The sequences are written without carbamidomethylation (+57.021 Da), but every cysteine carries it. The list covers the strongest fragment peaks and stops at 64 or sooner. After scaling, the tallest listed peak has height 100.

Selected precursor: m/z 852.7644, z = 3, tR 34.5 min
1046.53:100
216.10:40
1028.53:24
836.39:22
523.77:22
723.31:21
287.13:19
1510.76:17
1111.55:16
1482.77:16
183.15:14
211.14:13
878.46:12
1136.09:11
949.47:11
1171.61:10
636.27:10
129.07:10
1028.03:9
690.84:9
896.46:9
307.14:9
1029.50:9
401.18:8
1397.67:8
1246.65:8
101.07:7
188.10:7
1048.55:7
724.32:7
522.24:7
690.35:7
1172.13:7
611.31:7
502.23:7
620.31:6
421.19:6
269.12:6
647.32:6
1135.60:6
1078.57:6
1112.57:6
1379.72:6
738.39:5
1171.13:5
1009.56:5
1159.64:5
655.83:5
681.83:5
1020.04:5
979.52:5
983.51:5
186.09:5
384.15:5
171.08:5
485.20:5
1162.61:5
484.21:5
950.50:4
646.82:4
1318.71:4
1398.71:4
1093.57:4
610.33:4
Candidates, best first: {"TNANTPDRLQQASLPLLSNTNCK": 0.99}
PTMs: only the fixed ones
Elemental formula: C105H178N34O38S
Precursor mass error: -1.9 ppm
Bonds covered: 18 of 22
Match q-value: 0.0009
Protein: Chymotrypsinogen A (P00766)
Neutral mass: 2555.271 Da
Termini: one end was not made by the enzyme
Order not shown by the fragments: T1-N2, D7-L9, C22-K23
Fragment matches: imm Q (101.07), int LP-CO (183.15), int NA (186.09), a2 (188.10), int LP (211.14), b2 (216.10), b3-H2O (269.12), b3 (287.13), y2 (307.14), b4-NH3 (384.15), b4 (401.18), y3 (421.19), b5-H2O (484.21), b5-NH3 (485.20), b5 (502.23), y4 (522.24), y9 2+ (523.77), int PDRLQ (610.33), b11-H2O 2+ (611.31), b11 2+ (620.31), y5 (636.27), b12-H2O 2+ (646.82), b12-NH3 2+ (647.32), b12 2+ (655.83), b13-H2O 2+ (690.35), b13-NH3 2+ (690.84), y6 (723.31), int PDRLQQ (738.39), y7 (836.39), y8 (949.47), y17 2+ (979.52), b9 (983.51), y18 2+ (1028.03), y9-H2O (1028.53), y9-NH3 (1029.50), y9 (1046.53), y19 2+ (1078.57), b10 (1111.55), y11 (1246.65), b13 (1397.67), a14 (1482.77), b14 (1510.76)

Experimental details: The sample comes from Homo sapiens. Conditions of this sample: strain: HEK293; material: immunoprecipitated FLAG-DVL3 gel band from cells; genotype: FLAG-DVL3 overexpression; extract: in-gel trypsin/chymotrypsin digest, unenriched; method: nanoLC-MS/MS DDA HCD, 65 min gradient. Digestion was done with trypsin. Dissociation method: HCD.